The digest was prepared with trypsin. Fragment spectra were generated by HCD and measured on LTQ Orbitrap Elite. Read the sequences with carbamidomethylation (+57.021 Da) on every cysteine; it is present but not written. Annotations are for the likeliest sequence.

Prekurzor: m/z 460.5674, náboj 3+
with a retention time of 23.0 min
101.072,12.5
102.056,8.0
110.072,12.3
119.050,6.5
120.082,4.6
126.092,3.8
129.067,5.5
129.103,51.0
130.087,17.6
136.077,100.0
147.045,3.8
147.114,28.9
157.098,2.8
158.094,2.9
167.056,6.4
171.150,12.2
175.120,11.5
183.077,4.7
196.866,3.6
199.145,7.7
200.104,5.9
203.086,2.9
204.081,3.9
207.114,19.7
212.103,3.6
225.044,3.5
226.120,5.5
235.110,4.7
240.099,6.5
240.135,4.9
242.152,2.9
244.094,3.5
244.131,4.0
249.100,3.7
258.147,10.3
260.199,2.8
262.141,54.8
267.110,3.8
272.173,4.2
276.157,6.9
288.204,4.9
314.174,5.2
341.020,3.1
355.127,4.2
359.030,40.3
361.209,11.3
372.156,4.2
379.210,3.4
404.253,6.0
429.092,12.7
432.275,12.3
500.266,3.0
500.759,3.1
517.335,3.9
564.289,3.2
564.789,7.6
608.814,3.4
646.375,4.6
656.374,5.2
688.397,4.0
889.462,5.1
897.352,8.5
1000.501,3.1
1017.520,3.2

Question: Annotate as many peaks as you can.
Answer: y_1 +K 147.11, y_2 +E 276.16, y_3 +K 404.25, y_4 +L 517.34, y_5 +E 646.38, y_7 +DQ 889.46, y_8 +Q 1017.52, y_10^2 +AQ 608.81, b_2 +YA 235.11, y_1-18 129.10, y_1-17 130.09, y_2-18 258.15, y_6-17^2 379.21, y_8-17 1000.50, y_8-18^2 500.27, y_8-17^2 500.76, y_9-18^2 564.29, y_9-17^2 564.79, a_2 207.11, int QQD 372.16, immonium Q 101.07, immonium E 102.06, immonium Y 136.08

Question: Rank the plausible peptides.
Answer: YAQQDQELKEK
Posterior probability: 99%
Could also be: none close

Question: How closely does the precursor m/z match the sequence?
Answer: Expected m/z 460.5649; deviation +5.4 ppm.

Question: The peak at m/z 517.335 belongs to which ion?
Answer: The peak at m/z 517.335 is assigned to y_4, which represents the last 4 residues (LKEK), charge 1+.

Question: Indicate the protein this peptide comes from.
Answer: Endoplasmic reticulum chaperone BIP (KAR2, A0A1D8PG96), residues 567 to 577.